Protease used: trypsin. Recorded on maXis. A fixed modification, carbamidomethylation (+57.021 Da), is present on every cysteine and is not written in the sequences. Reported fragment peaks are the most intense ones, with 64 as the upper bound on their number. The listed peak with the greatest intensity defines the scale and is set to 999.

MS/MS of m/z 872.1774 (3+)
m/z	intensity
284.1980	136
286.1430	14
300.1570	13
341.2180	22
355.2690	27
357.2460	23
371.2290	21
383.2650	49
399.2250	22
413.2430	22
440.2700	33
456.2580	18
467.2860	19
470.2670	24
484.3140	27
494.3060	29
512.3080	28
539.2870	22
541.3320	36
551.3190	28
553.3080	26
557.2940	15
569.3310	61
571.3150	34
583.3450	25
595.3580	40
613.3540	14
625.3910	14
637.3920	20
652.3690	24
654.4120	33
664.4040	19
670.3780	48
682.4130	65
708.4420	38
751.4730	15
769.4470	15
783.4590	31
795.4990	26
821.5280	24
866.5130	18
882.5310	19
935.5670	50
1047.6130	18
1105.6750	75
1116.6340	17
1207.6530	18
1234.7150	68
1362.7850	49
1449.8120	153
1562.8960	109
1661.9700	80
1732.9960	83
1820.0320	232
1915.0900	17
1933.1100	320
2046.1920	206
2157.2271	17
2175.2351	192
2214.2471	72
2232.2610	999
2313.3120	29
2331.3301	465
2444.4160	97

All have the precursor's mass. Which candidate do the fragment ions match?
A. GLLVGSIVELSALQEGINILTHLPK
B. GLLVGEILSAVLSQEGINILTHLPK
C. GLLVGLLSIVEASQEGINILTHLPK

Selected: B, GLLVGEILSAVLSQEGINILTHLPK. The b and y ions that match come to 16 for A, 27 for B and 17 for C.

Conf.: 99%
Fragment assignments:
  284.1980 b3
  300.1570 int(GEI)
  341.2180 int(INI)
  355.2690 a4
  357.2460 y3
  371.2290 int(LSAV)
  383.2650 b4
  399.2250 int(LVGE)
  413.2430 int(GEIL)
  494.3060 y4
  541.3320 a6
  551.3190 b6-H2O
  569.3310 b6
  595.3580 y5
  664.4040 b7-H2O
  682.4130 b7
  708.4420 y6
  795.4990 b8
  821.5280 y7
  866.5130 parent-NH3 3+
  882.5310 b9
  935.5670 y8
  1105.6750 y10
  1116.6340 y21 2+
  1234.7150 y11
  1362.7850 y12
  1449.8120 y13
  1562.8960 y14
  1661.9700 y15
  1732.9960 y16
  1820.0320 y17
  1915.0900 y18-H2O
  1933.1100 y18
  2046.1920 y19
  2157.2271 y20-H2O
  2175.2351 y20
  2214.2471 y21-H2O
  2232.2610 y21
  2313.3120 y22-H2O
  2331.3301 y22
  2444.4160 y23